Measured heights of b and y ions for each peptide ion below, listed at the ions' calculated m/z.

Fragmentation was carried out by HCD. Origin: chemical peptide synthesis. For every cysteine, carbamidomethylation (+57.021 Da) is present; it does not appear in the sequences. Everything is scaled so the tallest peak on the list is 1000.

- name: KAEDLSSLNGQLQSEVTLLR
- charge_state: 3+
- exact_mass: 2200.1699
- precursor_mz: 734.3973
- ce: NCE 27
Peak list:
Mz 175.119 Int 100 <y(1)+> / Mz 200.139 Int 20 <b(2)+> / Mz 288.203 Int 110 <y(2)+> / Mz 329.182 Int 60 <b(3)+>
Mz 401.287 Int 110 <y(3)+> / Mz 422.724 Int 30 <b(8)++> / Mz 444.209 Int 40 <b(4)+> / Mz 473.272 Int 80 <y(8)++>
Mz 479.746 Int 50 <b(9)++> / Mz 502.335 Int 300 <y(4)+> / Mz 508.256 Int 170 <b(10)++> / Mz 529.814 Int 80 <y(9)++>
Mz 557.293 Int 170 <b(5)+> / Mz 572.286 Int 130 <b(11)++> / Mz 601.403 Int 310 <y(5)+> / Mz 622.354 Int 20 <y(11)++>
Mz 628.828 Int 170 <b(12)++> / Mz 644.325 Int 130 <b(6)+> / Mz 679.375 Int 20 <y(12)++> / Mz 692.857 Int 40 <b(13)++>
Mz 730.446 Int 310 <y(6)+> / Mz 731.357 Int 120 <b(7)+> / Mz 736.373 Int 60 <b(14)++> / Mz 800.894 Int 10 <b(15)++>
Mz 817.478 Int 1000 <y(7)+> / Mz 844.441 Int 220 <b(8)+> / Mz 900.952 Int 10 <b(17)++> / Mz 945.536 Int 690 <y(8)+>
Mz 958.484 Int 160 <b(9)+> / Mz 1015.505 Int 80 <b(10)+> / Mz 1058.620 Int 320 <y(9)+> / Mz 1143.564 Int 340 <b(11)+>
Mz 1186.679 Int 20 <y(10)+> / Mz 1243.700 Int 50 <y(11)+> / Mz 1256.648 Int 120 <b(12)+> / Mz 1357.743 Int 20 <y(12)+>
Mz 1384.707 Int 20 <b(13)+>
//

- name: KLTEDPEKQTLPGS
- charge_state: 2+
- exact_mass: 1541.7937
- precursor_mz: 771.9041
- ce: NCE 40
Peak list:
Mz 106.050 Int 10 <y(1)+> / Mz 163.071 Int 30 <y(2)+> / Mz 242.186 Int 100 <b(2)+> / Mz 260.124 Int 1000 <y(3)+>
Mz 343.234 Int 50 <b(3)+> / Mz 373.208 Int 30 <y(4)+> / Mz 472.277 Int 60 <b(4)+> / Mz 535.280 Int 20 <b(9)++>
Mz 587.304 Int 300 <b(5)+> / Mz 684.356 Int 20 <b(6)+> / Mz 813.399 Int 110 <b(7)+> / Mz 941.494 Int 80 <b(8)+>
Mz 1069.552 Int 20 <b(9)+> / Mz 1170.600 Int 20 <b(10)+> / Mz 1283.684 Int 30 <b(11)+>
//

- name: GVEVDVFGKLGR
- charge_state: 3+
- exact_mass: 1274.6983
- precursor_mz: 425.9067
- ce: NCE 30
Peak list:
Mz 157.097 Int 360 <b(2)+> / Mz 175.119 Int 50 <y(1)+> / Mz 232.140 Int 120 <y(2)+> / Mz 237.163 Int 20 <y(4)++>
Mz 265.674 Int 50 <y(5)++> / Mz 286.140 Int 70 <b(3)+> / Mz 339.208 Int 480 <y(6)++> / Mz 345.224 Int 220 <y(3)+>
Mz 388.742 Int 230 <y(7)++> / Mz 446.256 Int 530 <y(8)++> / Mz 473.319 Int 100 <y(4)+> / Mz 495.790 Int 340 <y(9)++>
Mz 530.341 Int 840 <y(5)+> / Mz 551.301 Int 420 <b(11)++> / Mz 560.311 Int 380 <y(10)++> / Mz 677.409 Int 1000 <y(6)+>
Mz 776.478 Int 220 <y(7)+> / Mz 891.505 Int 470 <y(8)+>
//

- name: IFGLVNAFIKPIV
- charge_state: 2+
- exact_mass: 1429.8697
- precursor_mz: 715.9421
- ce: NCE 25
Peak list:
Mz 118.086 Int 58 <y(1)+> / Mz 231.170 Int 77 <y(2)+> / Mz 261.160 Int 711 <b(2)+> / Mz 318.181 Int 961 <b(3)+>
Mz 328.223 Int 846 <y(3)+> / Mz 431.265 Int 365 <b(4)+> / Mz 456.318 Int 789 <y(4)+> / Mz 530.334 Int 308 <b(5)+>
Mz 569.402 Int 173 <y(5)+> / Mz 600.861 Int 154 <b(11)++> / Mz 644.377 Int 96 <b(6)+> / Mz 657.403 Int 308 <b(12)++>
Mz 659.400 Int 404 <y(12)++> / Mz 787.508 Int 289 <y(7)+> / Mz 862.482 Int 212 <b(8)+> / Mz 901.551 Int 1000 <y(8)+>
Mz 975.566 Int 212 <b(9)+> / Mz 1000.619 Int 769 <y(9)+> / Mz 1170.724 Int 673 <y(11)+> / Mz 1200.714 Int 77 <b(11)+>
Mz 1317.793 Int 77 <y(12)+>
//

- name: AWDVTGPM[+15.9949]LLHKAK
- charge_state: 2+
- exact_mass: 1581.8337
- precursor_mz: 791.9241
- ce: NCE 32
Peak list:
Mz 147.113 Int 265 <y(1)+> / Mz 218.150 Int 118 <y(2)+> / Mz 258.124 Int 368 <b(2)+> / Mz 346.245 Int 132 <y(3)+>
Mz 373.151 Int 1000 <b(3)+> / Mz 472.219 Int 118 <b(4)+> / Mz 483.304 Int 206 <y(4)+> / Mz 556.318 Int 74 <y(10)++>
Mz 573.267 Int 59 <b(5)+> / Mz 596.388 Int 74 <y(5)+> / Mz 605.852 Int 74 <y(11)++> / Mz 663.366 Int 88 <y(12)++>
Mz 709.472 Int 74 <y(6)+> / Mz 953.560 Int 147 <y(8)+> / Mz 1010.582 Int 323 <y(9)+> / Mz 1111.629 Int 500 <y(10)+>
Mz 1210.698 Int 74 <y(11)+> / Mz 1325.725 Int 177 <y(12)+>
//

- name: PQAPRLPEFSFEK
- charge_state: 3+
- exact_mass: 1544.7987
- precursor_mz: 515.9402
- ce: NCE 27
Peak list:
Mz 147.113 Int 109 <y(1)+> / Mz 226.119 Int 217 <b(2)+> / Mz 276.155 Int 43 <y(2)+> / Mz 297.156 Int 65 <b(3)+>
Mz 442.213 Int 22 <y(7)++> / Mz 510.256 Int 370 <y(4)+> / Mz 518.782 Int 43 <b(9)++> / Mz 562.298 Int 87 <b(10)++>
Mz 625.332 Int 283 <y(10)++> / Mz 657.324 Int 43 <y(5)+> / Mz 660.851 Int 1000 <y(11)++> / Mz 700.354 Int 65 <b(12)++>
Mz 724.880 Int 630 <y(12)++> / Mz 883.420 Int 43 <y(7)+> / Mz 1123.589 Int 22 <b(10)+>
//

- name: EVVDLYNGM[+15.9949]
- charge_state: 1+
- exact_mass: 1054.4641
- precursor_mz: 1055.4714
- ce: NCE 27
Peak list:
Mz 166.053 Int 130 <y(1)+> / Mz 223.075 Int 390 <y(2)+> / Mz 229.118 Int 380 <b(2)+> / Mz 328.187 Int 360 <b(3)+>
Mz 337.118 Int 530 <y(3)+> / Mz 443.214 Int 980 <b(4)+> / Mz 500.181 Int 920 <y(4)+> / Mz 556.298 Int 1000 <b(5)+>
Mz 613.265 Int 310 <y(5)+> / Mz 719.361 Int 470 <b(6)+> / Mz 728.292 Int 190 <y(6)+> / Mz 827.360 Int 140 <y(7)+>
Mz 833.404 Int 140 <b(7)+> / Mz 890.425 Int 160 <b(8)+>
//

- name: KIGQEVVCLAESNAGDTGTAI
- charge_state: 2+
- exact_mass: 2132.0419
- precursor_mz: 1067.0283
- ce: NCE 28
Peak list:
Mz 132.102 Int 30 <y(1)+> / Mz 203.139 Int 130 <y(2)+> / Mz 242.186 Int 50 <b(2)+> / Mz 299.208 Int 20 <b(3)+>
Mz 304.187 Int 70 <y(3)+> / Mz 361.208 Int 60 <y(4)+> / Mz 427.266 Int 50 <b(4)+> / Mz 462.256 Int 190 <y(5)+>
Mz 556.309 Int 150 <b(5)+> / Mz 577.283 Int 20 <y(6)+> / Mz 614.324 Int 50 <b(11)++> / Mz 634.304 Int 150 <y(7)+>
Mz 655.377 Int 510 <b(6)+> / Mz 657.840 Int 20 <b(12)++> / Mz 705.341 Int 160 <y(8)+> / Mz 714.861 Int 50 <b(13)++>
Mz 750.380 Int 350 <b(14)++> / Mz 754.446 Int 1000 <b(7)+> / Mz 819.384 Int 70 <y(9)+> / Mz 836.404 Int 120 <b(16)++>
Mz 886.928 Int 210 <b(17)++> / Mz 906.416 Int 160 <y(10)+> / Mz 914.476 Int 310 <b(8)+> / Mz 965.962 Int 100 <b(19)++>
Mz 1001.481 Int 30 <b(20)++> / Mz 1027.560 Int 580 <b(9)+> / Mz 1035.459 Int 70 <y(11)+> / Mz 1098.598 Int 590 <b(10)+>
Mz 1106.496 Int 80 <y(12)+> / Mz 1227.640 Int 420 <b(11)+> / Mz 1314.672 Int 140 <b(12)+> / Mz 1379.611 Int 40 <y(14)+>
Mz 1428.715 Int 110 <b(13)+> / Mz 1499.752 Int 110 <b(14)+> / Mz 1556.774 Int 20 <b(15)+>
//

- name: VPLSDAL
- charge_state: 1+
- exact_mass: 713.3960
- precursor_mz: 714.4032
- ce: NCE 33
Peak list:
Mz 197.128 Int 880 <b(2)+> / Mz 203.139 Int 150 <y(2)+> / Mz 310.213 Int 330 <b(3)+> / Mz 397.245 Int 230 <b(4)+>
Mz 405.198 Int 120 <y(4)+> / Mz 512.271 Int 470 <b(5)+> / Mz 518.282 Int 50 <y(5)+> / Mz 583.309 Int 310 <b(6)+>
Mz 615.335 Int 1000 <y(6)+>
//

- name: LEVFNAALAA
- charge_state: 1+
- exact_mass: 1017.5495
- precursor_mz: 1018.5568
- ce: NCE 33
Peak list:
Mz 161.092 Int 40 <y(2)+> / Mz 243.134 Int 1000 <b(2)+> / Mz 274.176 Int 20 <y(3)+> / Mz 342.202 Int 750 <b(3)+>
Mz 489.271 Int 200 <b(4)+> / Mz 603.314 Int 130 <b(5)+> / Mz 674.351 Int 530 <b(6)+> / Mz 745.388 Int 460 <b(7)+>
Mz 858.472 Int 160 <b(8)+> / Mz 929.509 Int 60 <b(9)+>
//

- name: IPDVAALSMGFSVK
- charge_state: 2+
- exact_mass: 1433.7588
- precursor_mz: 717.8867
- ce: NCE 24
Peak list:
Mz 147.113 Int 120 <y(1)+> / Mz 211.144 Int 120 <b(2)+> / Mz 246.181 Int 50 <y(2)+> / Mz 326.171 Int 140 <b(3)+>
Mz 333.213 Int 40 <y(3)+> / Mz 425.239 Int 170 <b(4)+> / Mz 496.277 Int 150 <b(5)+> / Mz 537.303 Int 60 <y(5)+>
Mz 567.314 Int 190 <b(6)+> / Mz 661.345 Int 1000 <y(13)++> / Mz 668.344 Int 60 <y(6)+> / Mz 680.398 Int 130 <b(7)+>
Mz 755.376 Int 350 <y(7)+> / Mz 868.460 Int 240 <y(8)+> / Mz 939.497 Int 310 <y(9)+> / Mz 1010.534 Int 400 <y(10)+>
Mz 1109.602 Int 90 <y(11)+> / Mz 1224.629 Int 200 <y(12)+> / Mz 1321.682 Int 50 <y(13)+>
//

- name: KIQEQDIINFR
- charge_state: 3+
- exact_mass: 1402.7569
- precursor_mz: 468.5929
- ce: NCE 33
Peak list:
Mz 175.119 Int 120 <y(1)+> / Mz 242.186 Int 40 <b(2)+> / Mz 275.161 Int 20 <y(4)++> / Mz 314.177 Int 10 <b(5)++>
Mz 322.187 Int 90 <y(2)+> / Mz 370.245 Int 90 <b(3)+> / Mz 371.690 Int 20 <b(6)++> / Mz 436.230 Int 640 <y(3)+>
Mz 499.287 Int 80 <b(4)+> / Mz 549.314 Int 1000 <y(4)+> / Mz 627.346 Int 40 <b(5)+> / Mz 662.398 Int 120 <y(5)+>
Mz 742.373 Int 530 <b(6)+> / Mz 777.425 Int 100 <y(6)+> / Mz 855.457 Int 90 <b(7)+>
//

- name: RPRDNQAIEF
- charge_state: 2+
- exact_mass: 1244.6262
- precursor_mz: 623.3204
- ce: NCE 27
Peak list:
Mz 166.086 Int 60 <y(1)+> / Mz 254.161 Int 110 <b(2)+> / Mz 295.129 Int 70 <y(2)+> / Mz 320.170 Int 30 <b(5)++>
Mz 384.199 Int 70 <b(6)++> / Mz 408.213 Int 20 <y(3)+> / Mz 410.262 Int 40 <b(3)+> / Mz 419.718 Int 160 <b(7)++>
Mz 476.260 Int 330 <b(8)++> / Mz 479.250 Int 20 <y(4)+> / Mz 525.289 Int 430 <b(4)+> / Mz 540.781 Int 1000 <b(9)++>
Mz 607.309 Int 10 <y(5)+> / Mz 639.332 Int 30 <b(5)+> / Mz 721.352 Int 140 <y(6)+> / Mz 838.428 Int 20 <b(7)+>
Mz 951.512 Int 30 <b(8)+> / Mz 992.480 Int 110 <y(8)+> / Mz 1089.532 Int 110 <y(9)+>
//